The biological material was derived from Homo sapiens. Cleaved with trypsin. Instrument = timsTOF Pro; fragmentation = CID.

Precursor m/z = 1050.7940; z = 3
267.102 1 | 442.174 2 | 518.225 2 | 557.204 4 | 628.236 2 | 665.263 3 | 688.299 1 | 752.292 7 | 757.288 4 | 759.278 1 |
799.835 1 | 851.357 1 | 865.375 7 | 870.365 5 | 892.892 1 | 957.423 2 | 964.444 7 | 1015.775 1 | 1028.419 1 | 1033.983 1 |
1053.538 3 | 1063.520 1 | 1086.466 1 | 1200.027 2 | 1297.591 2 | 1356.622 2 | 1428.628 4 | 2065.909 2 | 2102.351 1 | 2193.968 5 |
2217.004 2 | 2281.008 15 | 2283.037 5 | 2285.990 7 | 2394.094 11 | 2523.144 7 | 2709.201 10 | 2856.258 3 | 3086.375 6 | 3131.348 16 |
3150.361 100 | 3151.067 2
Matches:
1) M(+31.99)FFDAELSQMQTHVSDTSVVLSM(+15.99)DNNR - unlikely, 20%
2) MFFDAELSQM(+31.99)QTHVSDTSVVLSM(+15.99)DNNR - unlikely, 15%
Localization is not certain.
Observed mass: 3149.360 Da
Marked peaks (first sequence): y(4) at 518.225, y(5) at 665.263, y(6)-CH4SO at 688.299, y(6) at 752.292, b(13)²⁺ at 799.835, y(7) at 865.375, b(15)²⁺ at 892.892, y(8) at 964.444, y(9) at 1063.520, b(21)²⁺ at 1200.027, b(20) at 2285.990, p at 3150.361